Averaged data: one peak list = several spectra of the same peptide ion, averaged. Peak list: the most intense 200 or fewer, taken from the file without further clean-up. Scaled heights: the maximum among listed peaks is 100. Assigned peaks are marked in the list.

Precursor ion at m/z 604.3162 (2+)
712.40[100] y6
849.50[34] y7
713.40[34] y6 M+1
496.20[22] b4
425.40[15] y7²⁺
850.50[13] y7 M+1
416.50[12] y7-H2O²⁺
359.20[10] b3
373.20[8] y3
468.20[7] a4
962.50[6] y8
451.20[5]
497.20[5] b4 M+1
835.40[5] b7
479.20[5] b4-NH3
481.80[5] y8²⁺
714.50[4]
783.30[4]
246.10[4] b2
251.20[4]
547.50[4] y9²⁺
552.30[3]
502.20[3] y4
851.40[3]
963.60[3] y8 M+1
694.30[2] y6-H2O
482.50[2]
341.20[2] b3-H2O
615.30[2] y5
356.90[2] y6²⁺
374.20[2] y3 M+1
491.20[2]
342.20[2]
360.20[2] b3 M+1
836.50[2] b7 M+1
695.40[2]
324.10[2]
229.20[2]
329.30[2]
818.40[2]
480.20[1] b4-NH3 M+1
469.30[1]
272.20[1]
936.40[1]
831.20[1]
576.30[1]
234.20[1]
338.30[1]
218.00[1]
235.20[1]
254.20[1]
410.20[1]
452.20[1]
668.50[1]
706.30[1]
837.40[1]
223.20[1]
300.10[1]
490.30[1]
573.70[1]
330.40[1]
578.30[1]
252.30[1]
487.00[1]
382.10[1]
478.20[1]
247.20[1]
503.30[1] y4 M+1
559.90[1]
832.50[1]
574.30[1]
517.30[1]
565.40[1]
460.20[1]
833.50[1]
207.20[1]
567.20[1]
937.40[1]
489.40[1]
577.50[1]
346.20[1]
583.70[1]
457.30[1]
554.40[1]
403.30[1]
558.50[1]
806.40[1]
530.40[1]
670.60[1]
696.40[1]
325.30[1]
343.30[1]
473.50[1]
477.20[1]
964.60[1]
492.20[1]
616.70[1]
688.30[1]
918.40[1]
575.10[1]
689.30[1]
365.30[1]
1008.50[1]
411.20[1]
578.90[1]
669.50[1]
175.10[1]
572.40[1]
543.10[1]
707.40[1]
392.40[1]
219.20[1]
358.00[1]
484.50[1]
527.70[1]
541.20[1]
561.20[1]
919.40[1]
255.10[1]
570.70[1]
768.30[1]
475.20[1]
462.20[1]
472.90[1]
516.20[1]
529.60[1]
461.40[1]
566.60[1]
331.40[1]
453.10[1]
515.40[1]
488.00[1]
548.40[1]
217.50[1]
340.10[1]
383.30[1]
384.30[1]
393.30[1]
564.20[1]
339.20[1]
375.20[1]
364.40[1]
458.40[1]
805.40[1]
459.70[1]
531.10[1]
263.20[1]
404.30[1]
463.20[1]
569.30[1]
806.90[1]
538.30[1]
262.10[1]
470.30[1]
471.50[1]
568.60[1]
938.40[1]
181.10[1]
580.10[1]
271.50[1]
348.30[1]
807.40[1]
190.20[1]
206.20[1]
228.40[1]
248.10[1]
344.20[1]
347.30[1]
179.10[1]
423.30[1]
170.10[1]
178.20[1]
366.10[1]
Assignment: NMLHPLETPR - 0.99
Matched intensity: 73%; Bond coverage: 7 of 9; Protein match: Pyruvate dehydrogenase E1 component (aceE, P0AFG8); Residues: 776-785; Species: Escherichia coli

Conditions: The sample was sourced from Escherichia coli. The data were collected using CID fragmentation. Fragment tolerance: 0.5 m/z.